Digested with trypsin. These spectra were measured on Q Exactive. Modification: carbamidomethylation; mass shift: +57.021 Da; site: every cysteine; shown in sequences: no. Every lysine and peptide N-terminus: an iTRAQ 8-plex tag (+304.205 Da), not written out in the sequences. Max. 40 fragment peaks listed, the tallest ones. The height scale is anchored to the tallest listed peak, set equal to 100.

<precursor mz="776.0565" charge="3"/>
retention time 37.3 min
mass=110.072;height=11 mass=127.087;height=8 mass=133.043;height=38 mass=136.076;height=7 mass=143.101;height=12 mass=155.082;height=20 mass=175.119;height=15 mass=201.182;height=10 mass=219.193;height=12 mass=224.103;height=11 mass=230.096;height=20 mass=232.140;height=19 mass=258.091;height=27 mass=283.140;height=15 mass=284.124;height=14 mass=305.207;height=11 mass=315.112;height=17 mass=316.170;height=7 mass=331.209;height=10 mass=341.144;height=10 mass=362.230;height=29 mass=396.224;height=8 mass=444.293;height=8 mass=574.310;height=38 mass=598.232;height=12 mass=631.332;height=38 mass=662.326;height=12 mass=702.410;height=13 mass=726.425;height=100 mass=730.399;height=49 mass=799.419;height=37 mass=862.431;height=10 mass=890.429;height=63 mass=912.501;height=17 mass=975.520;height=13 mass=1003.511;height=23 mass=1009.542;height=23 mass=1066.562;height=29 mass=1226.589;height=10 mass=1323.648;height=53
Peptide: GPDGVCIPCGPGEPGQLVGR (high, 99%)
Modified residues: only the fixed ones
Formula: C91[13C]7H160N29[15N]O31S2
Calculated monoisotopic mass: 2325.1512 Da
Error: -1.5 ppm
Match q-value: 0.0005
Stretches of unproven order: P2-D3, G12-E13, P14-Q16
Identified fragments: 127.087 int GP-CO | 133.043 Imm-C(cam) | 155.082 int GP | 175.119 y1 | 230.096 int PC-CO | 232.140 y2 | 258.091 int PC | 283.140 int PGQ | 284.124 int PGE | 315.112 int PCG | 331.209 y3 | 341.144 int GPGE | 362.230 b1 | 396.224 int PGQL | 444.293 y4 | 574.310 b3 | 631.332 b4 | 662.326 y13++ | 702.410 a5 | 726.425 y7 | 730.399 b5 | 862.431 a6 | 890.429 b6 | 912.501 y9 | 975.520 a7 | 1003.511 b7 | 1009.542 y10 | 1066.562 y11 | 1226.589 y12 | 1323.648 y13